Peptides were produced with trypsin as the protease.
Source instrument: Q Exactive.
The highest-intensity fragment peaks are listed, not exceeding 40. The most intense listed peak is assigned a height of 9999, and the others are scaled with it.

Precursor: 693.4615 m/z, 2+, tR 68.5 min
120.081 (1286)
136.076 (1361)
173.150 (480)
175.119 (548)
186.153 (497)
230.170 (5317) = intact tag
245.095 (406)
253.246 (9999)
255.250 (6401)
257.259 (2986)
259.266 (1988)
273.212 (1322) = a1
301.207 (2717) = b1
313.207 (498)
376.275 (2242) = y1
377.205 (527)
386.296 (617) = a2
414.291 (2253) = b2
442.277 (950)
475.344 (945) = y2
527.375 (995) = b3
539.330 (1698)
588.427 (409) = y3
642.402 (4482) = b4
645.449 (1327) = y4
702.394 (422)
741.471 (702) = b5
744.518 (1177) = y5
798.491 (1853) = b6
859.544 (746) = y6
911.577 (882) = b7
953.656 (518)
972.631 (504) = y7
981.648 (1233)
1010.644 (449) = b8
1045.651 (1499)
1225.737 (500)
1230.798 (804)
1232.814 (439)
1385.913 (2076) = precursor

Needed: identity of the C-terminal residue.
Lysine [K].

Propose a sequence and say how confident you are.
[TMT6plex]-ALLDVGLVK[TMT6plex] (99%)

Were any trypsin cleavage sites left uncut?
No missed cleavages.

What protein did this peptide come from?
60S ribosomal protein L5-B (KIW84_050863, A0A9D4WMG0, Pisum sativum), residues 196 to 204; it is shared, with other genes numbering 4.

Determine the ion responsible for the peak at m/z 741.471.
The ion b5 accounts for m/z 741.471: the first 5 residues (ALLDV), charge 1+.

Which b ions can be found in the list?
b1, b2, b3, b4, b5, b6, b7 and b8.